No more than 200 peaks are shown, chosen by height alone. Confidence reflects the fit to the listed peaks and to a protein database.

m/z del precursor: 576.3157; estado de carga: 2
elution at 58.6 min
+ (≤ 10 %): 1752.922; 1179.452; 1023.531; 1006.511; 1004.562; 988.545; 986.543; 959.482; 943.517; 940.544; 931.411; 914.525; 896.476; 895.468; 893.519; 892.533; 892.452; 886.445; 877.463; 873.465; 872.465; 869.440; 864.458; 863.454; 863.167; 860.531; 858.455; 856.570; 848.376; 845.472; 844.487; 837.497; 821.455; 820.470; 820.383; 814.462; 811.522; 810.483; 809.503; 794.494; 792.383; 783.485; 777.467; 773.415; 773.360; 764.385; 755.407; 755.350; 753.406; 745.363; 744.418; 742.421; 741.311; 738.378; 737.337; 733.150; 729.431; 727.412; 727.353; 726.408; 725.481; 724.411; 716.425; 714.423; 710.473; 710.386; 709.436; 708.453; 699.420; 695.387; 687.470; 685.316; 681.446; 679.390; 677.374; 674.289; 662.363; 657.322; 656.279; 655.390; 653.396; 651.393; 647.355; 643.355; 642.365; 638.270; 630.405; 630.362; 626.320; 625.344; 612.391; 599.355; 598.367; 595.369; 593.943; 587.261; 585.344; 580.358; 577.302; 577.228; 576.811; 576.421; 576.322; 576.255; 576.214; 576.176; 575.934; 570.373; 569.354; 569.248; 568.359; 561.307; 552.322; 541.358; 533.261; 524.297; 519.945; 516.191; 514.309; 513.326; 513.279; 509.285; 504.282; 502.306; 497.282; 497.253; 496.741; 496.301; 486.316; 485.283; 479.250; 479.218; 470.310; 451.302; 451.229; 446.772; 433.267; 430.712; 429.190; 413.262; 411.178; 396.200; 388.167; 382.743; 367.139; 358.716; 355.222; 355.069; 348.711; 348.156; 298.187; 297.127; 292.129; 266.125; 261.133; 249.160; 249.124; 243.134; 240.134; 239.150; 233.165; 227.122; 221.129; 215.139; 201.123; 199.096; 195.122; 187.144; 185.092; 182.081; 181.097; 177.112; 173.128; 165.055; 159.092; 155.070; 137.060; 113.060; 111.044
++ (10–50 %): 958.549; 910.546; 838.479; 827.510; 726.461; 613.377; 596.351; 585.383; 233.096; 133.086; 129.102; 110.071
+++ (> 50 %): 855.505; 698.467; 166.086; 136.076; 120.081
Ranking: {"KQRTVIEMF": "very strong, 99%"}
PTMs: none
Theoretical neutral mass: 1150.6169 Da
Mass error: -0.0 ppm
Bonds covered: 8 of 8
Taxon: Homo sapiens
Measured neutral mass: 1150.617 Da
Annotated peaks: 120.081 (immonium F); 166.086 (y1); 239.150 (b2-H2O); 240.134 (b2-NH3); 297.127 (y2); 298.187 (b5-H2O++); 355.222 (b6-NH3++); 413.262 (b3); 470.310 (int RTVI); 485.283 (int QRTV); 486.316 (a4); 496.301 (b4-H2O); 497.282 (b4-NH3); 514.309 (b4); 585.383 (a5); 595.369 (b5-H2O); 596.351 (b5-NH3); 613.377 (b5); 698.467 (a6); 708.453 (b6-H2O); 709.436 (b6-NH3); 726.461 (b6); 827.510 (a7); 837.497 (b7-H2O); 838.479 (b7-NH3); 855.505 (b7); 877.463 (y7-H2O); 895.468 (y7); 896.476 (y7 isotope); 958.549 (a8); 986.543 (b8); 1006.511 (y8-NH3); 1023.531 (y8)

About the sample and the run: The sample is from Homo sapiens. Sample conditions: material: lung tumor tissue; clinical group: non-small cell lung carcinoma; extract: MHC class I immunoprecipitation (W6/32), eluted peptides. Data were acquired on peptides that had not been treated with a protease. Note that the instrument was orbitrap.